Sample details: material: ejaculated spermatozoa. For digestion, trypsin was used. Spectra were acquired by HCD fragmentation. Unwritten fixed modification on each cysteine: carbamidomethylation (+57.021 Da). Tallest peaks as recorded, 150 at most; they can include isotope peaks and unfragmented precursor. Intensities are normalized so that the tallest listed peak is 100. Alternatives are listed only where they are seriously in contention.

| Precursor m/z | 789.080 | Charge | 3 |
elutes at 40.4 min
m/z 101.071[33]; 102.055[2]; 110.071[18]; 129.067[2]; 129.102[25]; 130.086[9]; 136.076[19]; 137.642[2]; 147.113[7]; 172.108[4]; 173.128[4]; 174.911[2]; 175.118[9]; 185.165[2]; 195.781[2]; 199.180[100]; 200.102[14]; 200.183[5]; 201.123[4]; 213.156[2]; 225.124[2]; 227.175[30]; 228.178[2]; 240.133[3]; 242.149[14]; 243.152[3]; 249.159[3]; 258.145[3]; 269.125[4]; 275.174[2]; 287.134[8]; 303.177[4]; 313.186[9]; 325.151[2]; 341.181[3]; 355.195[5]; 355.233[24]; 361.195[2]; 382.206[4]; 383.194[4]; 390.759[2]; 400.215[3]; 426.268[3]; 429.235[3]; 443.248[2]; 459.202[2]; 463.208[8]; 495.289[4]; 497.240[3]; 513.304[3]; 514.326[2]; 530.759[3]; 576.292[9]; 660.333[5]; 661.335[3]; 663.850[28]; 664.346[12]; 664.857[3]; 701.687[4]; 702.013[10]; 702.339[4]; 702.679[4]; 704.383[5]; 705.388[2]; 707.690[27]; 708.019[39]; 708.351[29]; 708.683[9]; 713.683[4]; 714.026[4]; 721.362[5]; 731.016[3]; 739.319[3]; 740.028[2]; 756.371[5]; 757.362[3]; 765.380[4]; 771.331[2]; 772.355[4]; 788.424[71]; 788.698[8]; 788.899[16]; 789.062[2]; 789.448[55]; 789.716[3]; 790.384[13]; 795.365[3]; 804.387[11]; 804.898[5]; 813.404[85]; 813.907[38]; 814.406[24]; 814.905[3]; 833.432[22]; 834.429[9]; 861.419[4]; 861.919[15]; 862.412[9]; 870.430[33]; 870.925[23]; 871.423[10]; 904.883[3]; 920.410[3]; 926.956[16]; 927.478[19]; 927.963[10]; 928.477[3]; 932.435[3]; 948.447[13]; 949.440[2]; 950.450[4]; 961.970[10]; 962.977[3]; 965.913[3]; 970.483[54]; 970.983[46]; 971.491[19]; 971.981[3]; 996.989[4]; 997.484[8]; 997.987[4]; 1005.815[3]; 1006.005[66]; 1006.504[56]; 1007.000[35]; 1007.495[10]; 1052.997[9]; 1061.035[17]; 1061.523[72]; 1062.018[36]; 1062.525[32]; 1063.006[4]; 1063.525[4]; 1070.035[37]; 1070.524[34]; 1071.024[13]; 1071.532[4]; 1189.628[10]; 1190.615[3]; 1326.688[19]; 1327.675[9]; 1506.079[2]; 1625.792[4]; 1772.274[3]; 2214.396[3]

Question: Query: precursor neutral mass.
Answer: Mass (neutral) 2364.218 Da, computed as (m/z − 1.00728) × 3.

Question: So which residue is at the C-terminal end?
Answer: Arginine, written R.

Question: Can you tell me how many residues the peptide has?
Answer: A total of 20 residues.

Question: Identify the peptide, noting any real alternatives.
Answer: IIQASLNPSDHKLDEKLCQR
Reliability: 99%
Alternatives: -

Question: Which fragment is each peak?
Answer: 101.071 (imm(Q)) | 102.055 (imm(E)) | 110.071 (imm(H)) | 172.108 (int. QA-CO) | 173.128 (int. SL-CO) | 175.118 (y1) | 199.180 (a2) | 200.102 (int. QA) | 200.183 (a2 13C) | 201.123 (int. SL) | 227.175 (b2) | 228.178 (b2 13C) | 240.133 (int. EK-H2O) | 242.149 (int. IQ) | 243.152 (int. IQ 13C) | 258.145 (int. EK) | 269.125 (int. QAS-H2O) | 287.134 (int. QAS) | 303.177 (y2) | 313.186 (int. IQA) | 355.233 (b3) | 400.215 (int. IQAS) | 426.268 (b4) | 463.208 (y3) | 495.289 (b5-H2O) | 513.304 (b5) | 576.292 (y4) | 663.850 (y10 2+) | 664.346 (y10 2+ 13C) | 704.383 (y5) | 705.388 (y5 13C) | 721.362 (y11 2+) | 756.371 (y12-NH3 2+) | 804.387 (y13-H2O 2+) | 813.404 (y13 2+) | 813.907 (y13 2+ 13C) | 814.406 (y13 2+ 13C2) | 814.905 (y13 2+ 13C3) | 833.432 (y6) | 834.429 (y6 13C) | 861.419 (y14-H2O 2+) | 861.919 (y14-NH3 2+) | 870.430 (y14 2+) | 870.925 (y14 2+ 13C) | 871.423 (y14 2+ 13C2) | 926.956 (y15 2+) | 948.447 (y7) | 961.970 (y16-NH3 2+) | 970.483 (y16 2+) | 970.983 (y16 2+ 13C) | 971.491 (y16 2+ 13C2) | 996.989 (y17-H2O 2+) | 997.484 (y17-NH3 2+) | 997.987 (y17-NH3 2+ 13C) | 1006.005 (y17 2+) | 1006.504 (y17 2+ 13C) | 1007.000 (y17 2+ 13C2) | 1007.495 (y17 2+ 13C3) | 1061.035 (y18-H2O 2+) | 1061.523 (y8) | 1062.525 (y8 13C) | 1063.525 (y8 13C2) | 1070.035 (y18 2+) | 1189.628 (y9) | 1326.688 (y10) | 1625.792 (y13)

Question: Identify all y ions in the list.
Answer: y1, y2, y3, y4, y5, y6, y7, y8, y9, y10, y11, y13, y14, y15, y16, y17 and y18.